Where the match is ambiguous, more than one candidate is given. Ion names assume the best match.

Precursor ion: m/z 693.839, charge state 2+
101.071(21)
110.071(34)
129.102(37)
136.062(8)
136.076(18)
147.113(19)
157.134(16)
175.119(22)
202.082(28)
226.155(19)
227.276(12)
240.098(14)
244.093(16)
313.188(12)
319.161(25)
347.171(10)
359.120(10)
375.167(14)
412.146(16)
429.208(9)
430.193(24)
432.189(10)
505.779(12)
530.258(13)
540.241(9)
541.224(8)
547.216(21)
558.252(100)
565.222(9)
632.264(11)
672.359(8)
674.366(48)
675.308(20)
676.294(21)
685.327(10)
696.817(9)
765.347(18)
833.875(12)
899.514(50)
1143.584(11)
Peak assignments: y1 (175.119), b2 (244.093), b3 (359.120), y9-18^2 (505.779), y6 (674.366), prec-17^2 (685.327), y8 (899.514), y10 (1143.584)
Ranked matches:
#1 NEDEPKPALMSR - probable
Elemental formula: C57H95N17O21S
Monoisotopic mass: 1385.6609 Da
Share of listed intensity explained: 23%
Bond coverage: 5 of 11
Measured neutral mass: 1385.663 Da
Residues the ladder does not order: N1-E2, P5-K6, P7-S11

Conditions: The sample was digested using trypsin. Fragmentation | HCD.